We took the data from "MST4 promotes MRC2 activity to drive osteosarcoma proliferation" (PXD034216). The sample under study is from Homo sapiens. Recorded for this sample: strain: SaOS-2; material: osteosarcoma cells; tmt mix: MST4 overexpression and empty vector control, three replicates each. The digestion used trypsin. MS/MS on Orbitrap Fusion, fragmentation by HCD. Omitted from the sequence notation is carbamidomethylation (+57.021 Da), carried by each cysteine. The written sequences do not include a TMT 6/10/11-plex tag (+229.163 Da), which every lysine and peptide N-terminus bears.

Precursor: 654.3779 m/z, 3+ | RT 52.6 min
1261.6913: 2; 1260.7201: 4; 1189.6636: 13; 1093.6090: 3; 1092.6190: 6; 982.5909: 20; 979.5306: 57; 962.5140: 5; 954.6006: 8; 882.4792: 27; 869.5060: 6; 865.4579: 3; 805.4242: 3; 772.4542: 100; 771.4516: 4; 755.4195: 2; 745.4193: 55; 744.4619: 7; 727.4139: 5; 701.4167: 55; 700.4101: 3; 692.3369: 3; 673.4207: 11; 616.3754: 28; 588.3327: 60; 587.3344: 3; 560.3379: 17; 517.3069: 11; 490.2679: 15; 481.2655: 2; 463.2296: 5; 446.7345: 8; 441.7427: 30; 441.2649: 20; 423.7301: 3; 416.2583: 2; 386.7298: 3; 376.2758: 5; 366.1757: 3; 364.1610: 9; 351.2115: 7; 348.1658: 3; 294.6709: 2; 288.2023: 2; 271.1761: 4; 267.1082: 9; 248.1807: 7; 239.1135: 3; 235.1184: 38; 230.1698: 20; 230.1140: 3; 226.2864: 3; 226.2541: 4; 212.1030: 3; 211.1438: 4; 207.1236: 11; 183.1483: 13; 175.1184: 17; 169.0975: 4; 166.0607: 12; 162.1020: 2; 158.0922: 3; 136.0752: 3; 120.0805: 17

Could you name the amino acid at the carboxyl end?
It is arginine (R).

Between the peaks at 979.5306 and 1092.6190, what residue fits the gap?
The match is leucine or isoleucine (L/I): gap 113.0884, residue mass 113.0841.

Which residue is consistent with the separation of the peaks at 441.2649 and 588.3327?
The distance between the peaks is 147.0678, which fits the residue mass of phenylalanine (F), 147.0684.

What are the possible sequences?
1. PNFLAPLPHEVTQLR	0.99

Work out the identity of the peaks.
immonium F at 120.0805 | y1-NH3 at 158.0922 | int. AP at 169.0975 | y1 at 175.1184 | int. PL-CO at 183.1483 | int. PH-CO at 207.1236 | int. PL at 211.1438 | int. TQ-H2O at 212.1030 | int. TQ at 230.1140 | cleaved tag at 230.1698 | int. PH at 235.1184 | int. HE-CO at 239.1135 | int. HE at 267.1082 | y2-NH3 at 271.1761 | y2 at 288.2023 | int. HEV-H2O at 348.1658 | int. PHE at 364.1610 | int. HEV at 366.1757 | y3 at 416.2583 | b2 at 441.2649 | y7++ at 441.7427 | int. PHEV at 463.2296 | y8-H2O++ at 481.2655 | y8++ at 490.2679 | y4 at 517.3069 | a3 at 560.3379 | b3 at 588.3327 | y5 at 616.3754 | a4 at 673.4207 | int. PHEVTQ at 692.3369 | b4 at 701.4167 | y6-H2O at 727.4139 | a5 at 744.4619 | y6 at 745.4193 | b5 at 772.4542 | y7-NH3 at 865.4579 | b6 at 869.5060 | y7 at 882.4792 | a7 at 954.6006 | y8 at 979.5306 | b7 at 982.5909 | y9 at 1092.6190 | y10 at 1189.6636

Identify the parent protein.
SH3 and PX domain-containing protein 2B (SH3PXD2B, A1X283), residues 434 to 448.

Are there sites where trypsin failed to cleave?
Missed cleavages: none.

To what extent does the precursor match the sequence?
The error is +1.1 ppm relative to the theoretical m/z of 654.3772.

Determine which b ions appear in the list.
b2, b3, b4, b5, b6 and b7.